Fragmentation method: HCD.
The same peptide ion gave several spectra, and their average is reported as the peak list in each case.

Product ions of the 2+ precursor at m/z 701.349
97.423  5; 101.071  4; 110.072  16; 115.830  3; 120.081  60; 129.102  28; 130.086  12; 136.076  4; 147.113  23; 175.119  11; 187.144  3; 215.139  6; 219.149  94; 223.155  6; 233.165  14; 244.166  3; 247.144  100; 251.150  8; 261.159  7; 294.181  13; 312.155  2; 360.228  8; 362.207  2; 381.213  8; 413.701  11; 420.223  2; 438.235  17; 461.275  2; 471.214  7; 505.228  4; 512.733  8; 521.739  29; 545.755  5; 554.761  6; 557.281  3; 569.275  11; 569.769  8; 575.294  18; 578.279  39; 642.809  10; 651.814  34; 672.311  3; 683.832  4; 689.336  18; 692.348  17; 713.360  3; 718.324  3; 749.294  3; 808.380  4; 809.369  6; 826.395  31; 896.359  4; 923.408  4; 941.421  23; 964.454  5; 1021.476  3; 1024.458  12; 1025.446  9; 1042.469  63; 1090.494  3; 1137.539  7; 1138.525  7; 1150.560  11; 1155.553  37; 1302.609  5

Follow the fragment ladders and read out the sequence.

The precursor sits at m/z 701.349 with charge 2+, so the neutral mass is 1400.683 Da.

y ladder as read from the C-terminus, with water plus a proton (19.018) as the base:
y1 147.113: +128.095 = K
y2 294.181: +147.068 = F
y3 381.213: +87.032 = S
y4 438.235: +57.022 = G
y5 575.294: +137.059 = H
y6 689.336: +114.042 = N
y7 826.395: +137.059 = H
y8 941.421: +115.026 = D
y9 1042.469: +101.048 = T
y10 1155.553: +113.084 = L/I
y11 1302.609: +147.056 = F
What remains between the final y ion and the whole peptide (MH+)? 99.08 = V

In the b series, reading runs from the N-terminus and begins at a proton (1.007):
b2 247.144: +246.137 = tentatively F + V, order unknown
b3 360.228: +113.084 = L/I
b4 461.275: +101.047 = T
b6 713.360: +252.085 = tentatively D + H, order unknown
b8 964.454: +251.094 = tentatively H + N, order unknown
b9 1021.476: +57.022 = G
MH+ minus water minus the last b ion: 362.20 = a gap, left open

The peptide that matches is VFITDHNHGSFK, with a calculated mass of 1400.684 Da. These steps cannot tell L from I.

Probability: 0.99
Annotated peaks: 110.072 [Imm-H], 120.081 [Imm-F], 129.102 [y1-H2O], 130.086 [y1-NH3], 147.113 [y1], 187.144 [int. IT-CO], 215.139 [int. IT], 219.149 [a2], 233.165 [int. FI-CO], 247.144 [b2], 261.159 [int. FI], 294.181 [y2], 360.228 [b3], 362.207 [int. FIT], 381.213 [y3], 413.701 [y7^2], 420.223 [y4-H2O], 438.235 [y4], 461.275 [b4], 471.214 [y8^2], 512.733 [y9-H2O^2], 521.739 [y9^2], 545.755 [b10-H2O^2], 554.761 [b10^2], 557.281 [y5-H2O], 569.275 [y10-H2O^2], 569.769 [y10-NH3^2], 575.294 [y5], 578.279 [y10^2], 642.809 [y11-H2O^2], 651.814 [y11^2], 672.311 [y6-NH3], 689.336 [y6], 692.348 [prec-H2O^2], 713.360 [b6], 808.380 [y7-H2O], 826.395 [y7], 923.408 [y8-H2O], 941.421 [y8], 964.454 [b8], 1021.476 [b9], 1024.458 [y9-H2O], 1025.446 [y9-NH3], 1042.469 [y9], 1137.539 [y10-H2O], 1138.525 [y10-NH3], 1155.553 [y10], 1302.609 [y11]